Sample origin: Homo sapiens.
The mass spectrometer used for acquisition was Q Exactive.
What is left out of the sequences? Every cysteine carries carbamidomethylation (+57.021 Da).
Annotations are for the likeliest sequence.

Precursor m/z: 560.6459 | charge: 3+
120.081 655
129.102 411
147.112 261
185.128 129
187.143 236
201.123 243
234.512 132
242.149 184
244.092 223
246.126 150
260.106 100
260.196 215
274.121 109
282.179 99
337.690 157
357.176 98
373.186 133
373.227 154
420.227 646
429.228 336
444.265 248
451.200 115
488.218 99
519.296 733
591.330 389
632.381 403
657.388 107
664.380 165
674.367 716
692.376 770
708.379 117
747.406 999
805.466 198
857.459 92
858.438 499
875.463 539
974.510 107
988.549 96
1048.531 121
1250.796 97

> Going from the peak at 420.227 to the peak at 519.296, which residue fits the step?
The distance between the peaks is 99.069, which fits the residue mass of valine (V), 99.068.

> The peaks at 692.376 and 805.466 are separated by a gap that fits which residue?
That is a gap of 113.090, so it matches leucine or isoleucine (L/I) (residue mass 113.084).

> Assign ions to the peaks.
| m/z | ion |
|---|---|
| 120.081 | immonium F |
| 129.102 | y1-H2O |
| 147.112 | y1 |
| 242.149 | int LQ |
| 244.092 | int QD |
| 246.126 | int CL-CO |
| 260.106 | int VC |
| 260.196 | y2 |
| 274.121 | int CL |
| 337.690 | b6-H2O 2+ |
| 357.176 | int LQD |
| 373.186 | int LVC |
| 373.227 | b3 |
| 420.227 | y3 |
| 429.228 | y7-H2O 2+ |
| 444.265 | b4 |
| 451.200 | int MAFT |
| 488.218 | int DLVC |
| 519.296 | y4 |
| 591.330 | b5 |
| 632.381 | y5 |
| 664.380 | a6 |
| 674.367 | b6-H2O |
| 692.376 | b6 |
| 747.406 | y6 |
| 805.466 | b7 |
| 857.459 | y7-H2O |
| 858.438 | y7-NH3 |
| 875.463 | y7 |
| 988.549 | y8 |
| 1048.531 | b9 |

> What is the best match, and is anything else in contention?
- KLMAFTLQDLVCLK, probability 0.99

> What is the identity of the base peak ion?
Peak at m/z 747.406, assigned y6: the last 6 residues (DLVCLK), charge 1+.

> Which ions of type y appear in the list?
y1, y2, y3, y4, y5, y6, y7 and y8.

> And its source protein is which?
DNA polymerase epsilon catalytic subunit A (POLE, Q07864), residues 2210 to 2223.